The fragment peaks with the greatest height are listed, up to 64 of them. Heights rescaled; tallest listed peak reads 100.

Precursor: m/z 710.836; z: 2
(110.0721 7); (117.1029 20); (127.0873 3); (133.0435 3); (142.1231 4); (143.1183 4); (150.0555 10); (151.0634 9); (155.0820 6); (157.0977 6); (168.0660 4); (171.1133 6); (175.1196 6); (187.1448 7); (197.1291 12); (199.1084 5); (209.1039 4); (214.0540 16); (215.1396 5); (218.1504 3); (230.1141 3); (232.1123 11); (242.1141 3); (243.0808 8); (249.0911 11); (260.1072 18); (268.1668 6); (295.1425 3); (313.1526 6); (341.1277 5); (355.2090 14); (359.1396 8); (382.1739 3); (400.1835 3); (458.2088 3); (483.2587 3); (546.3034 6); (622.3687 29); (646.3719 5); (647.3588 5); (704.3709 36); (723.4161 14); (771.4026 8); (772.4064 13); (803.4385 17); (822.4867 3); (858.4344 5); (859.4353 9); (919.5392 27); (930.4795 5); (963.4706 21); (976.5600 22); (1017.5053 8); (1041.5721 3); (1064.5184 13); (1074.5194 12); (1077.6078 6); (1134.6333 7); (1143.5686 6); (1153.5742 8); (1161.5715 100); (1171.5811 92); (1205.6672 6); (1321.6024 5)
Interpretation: VC(cam)PTC(cam)VGTGQVSR
Certainty: 0.99
Elemental formula: C56H97N19O20S2 | Explained intensity: 35% | Protein match: Chaperone protein DnaJ (dnaJ1, A0ABY3Z2T2) | Residues: 186-198 | Species: Streptomyces rimosus | Neutral mass: 1419.657 Da | Order taken from the database: G7-T8, G9-S12
Interpreted peaks: 133.0435 (immonium C(cam)), 175.1196 (y1), 232.1123 (a2), 260.1072 (b2), 341.1277 (internal-C(cam)PT-H2O), 359.1396 (internal-C(cam)PT), 458.2088 (b4), 546.3034 (y5), 704.3709 (y7), 803.4385 (y8), 963.4706 (y9), 1064.5184 (y10), 1143.5686 (y11-H2O), 1161.5715 (y11), 1321.6024 (y12)

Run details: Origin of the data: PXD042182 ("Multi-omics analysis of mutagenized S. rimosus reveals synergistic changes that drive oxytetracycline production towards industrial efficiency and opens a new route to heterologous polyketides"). Organism: Streptomyces rimosus subsp. rimosus. Conditions of this sample: material: cells. Digestion enzyme: trypsin. Acquisition was done on Q Exactive HF. Fragment peaks have been charge-reduced to 1+ wherever their charge could be determined.